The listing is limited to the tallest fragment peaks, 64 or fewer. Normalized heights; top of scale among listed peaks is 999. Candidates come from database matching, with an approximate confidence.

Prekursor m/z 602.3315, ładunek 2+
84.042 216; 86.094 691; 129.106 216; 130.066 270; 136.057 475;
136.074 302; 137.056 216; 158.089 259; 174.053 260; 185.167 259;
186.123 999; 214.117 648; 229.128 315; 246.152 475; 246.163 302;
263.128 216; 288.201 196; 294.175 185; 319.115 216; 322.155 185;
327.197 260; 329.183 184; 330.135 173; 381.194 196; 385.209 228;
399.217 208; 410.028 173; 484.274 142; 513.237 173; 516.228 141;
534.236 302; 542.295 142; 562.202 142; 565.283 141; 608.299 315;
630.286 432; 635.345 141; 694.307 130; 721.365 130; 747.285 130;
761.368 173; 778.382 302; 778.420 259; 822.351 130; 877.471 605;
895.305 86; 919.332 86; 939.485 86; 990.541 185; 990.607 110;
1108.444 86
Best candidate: NVLVGLGW[Trp->Kynurenin]DAR - 85%
Modified residues: oxidation to kynurenine on W8
Formula: C53H86N16O16
Theoretical neutral mass: 1202.6408 Da
Precursor error: +6.4 ppm
Bonds covered: 5 of 10
Order not fixed by the main ion series: N1-V2, L6-D9, A10-R11
Fragment annotation:
84.042 216 <unknown>; 86.094 691 <immonium L/I>; 129.106 216 <unknown>; 130.066 270 <unknown>; 136.057 475 <unknown>;
136.074 302 <unknown>; 137.056 216 <unknown>; 158.089 259 <unknown>; 174.053 260 <unknown>; 185.167 259 <unknown>;
186.123 999 <a2>; 214.117 648 <b2>; 229.128 315 <y2-NH3>; 246.152 475 <y2>; 246.163 302 <unknown>;
263.128 216 <unknown>; 288.201 196 <unknown>; 294.175 185 <unknown>; 319.115 216 <unknown>; 322.155 185 <unknown>;
327.197 260 <b3>; 329.183 184 <unknown>; 330.135 173 <unknown>; 381.194 196 <unknown>; 385.209 228 <unknown>;
399.217 208 <unknown>; 410.028 173 <unknown>; 484.274 142 <unknown>; 513.237 173 <unknown>; 516.228 141 <unknown>;
534.236 302 <y4-NH3>; 542.295 142 <unknown>; 562.202 142 <unknown>; 565.283 141 <unknown>; 608.299 315 <unknown>;
630.286 432 <unknown>; 635.345 141 <unknown>; 694.307 130 <unknown>; 721.365 130 <y6>; 747.285 130 <unknown>;
761.368 173 <y7-NH3>; 778.382 302 <y7>; 778.420 259 <unknown>; 822.351 130 <unknown>; 877.471 605 <unknown>;
895.305 86 <unknown>; 919.332 86 <unknown>; 939.485 86 <unknown>; 990.541 185 <y9>; 990.607 110 <unknown>;
1108.444 86 <unknown>

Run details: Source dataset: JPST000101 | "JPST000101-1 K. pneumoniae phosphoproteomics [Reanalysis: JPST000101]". The sample originates from Klebsiella pneumoniae. Peptides were generated by digestion with trypsin. Instrument of acquisition: TripleTOF 5600.